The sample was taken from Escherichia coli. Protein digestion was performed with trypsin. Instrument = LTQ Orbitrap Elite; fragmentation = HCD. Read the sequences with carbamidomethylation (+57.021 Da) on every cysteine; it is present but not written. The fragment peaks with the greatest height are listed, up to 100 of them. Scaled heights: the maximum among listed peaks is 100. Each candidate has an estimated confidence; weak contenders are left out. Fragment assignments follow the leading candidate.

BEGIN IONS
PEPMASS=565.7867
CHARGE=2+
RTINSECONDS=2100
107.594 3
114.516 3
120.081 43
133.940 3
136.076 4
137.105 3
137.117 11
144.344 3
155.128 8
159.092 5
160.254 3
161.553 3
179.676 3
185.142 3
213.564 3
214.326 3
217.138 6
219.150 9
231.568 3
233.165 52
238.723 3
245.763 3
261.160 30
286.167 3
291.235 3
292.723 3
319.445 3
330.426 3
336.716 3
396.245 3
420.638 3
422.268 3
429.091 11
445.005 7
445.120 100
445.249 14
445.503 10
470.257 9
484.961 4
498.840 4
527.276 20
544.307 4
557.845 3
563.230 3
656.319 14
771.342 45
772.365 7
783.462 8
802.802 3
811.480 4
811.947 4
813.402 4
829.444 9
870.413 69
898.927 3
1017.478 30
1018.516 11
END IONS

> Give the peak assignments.
155.128 y1
286.167 y2
470.257 y4
527.276 y5
656.319 y6
771.342 y7
870.413 y8
1017.478 y9
261.160 b2
137.117 y1-H2O
233.165 a2
120.081 imm F

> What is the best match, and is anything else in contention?
IFVDEGPSMK(+8.01) (99%)

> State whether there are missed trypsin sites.
None were missed.

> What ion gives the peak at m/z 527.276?
The m/z 527.276 peak is y5, meaning the last 5 residues (GPSMK), charge 1+.

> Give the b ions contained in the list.
b2.

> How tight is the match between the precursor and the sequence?
The mass error is +1.7 ppm, as the calculated m/z is 565.7857.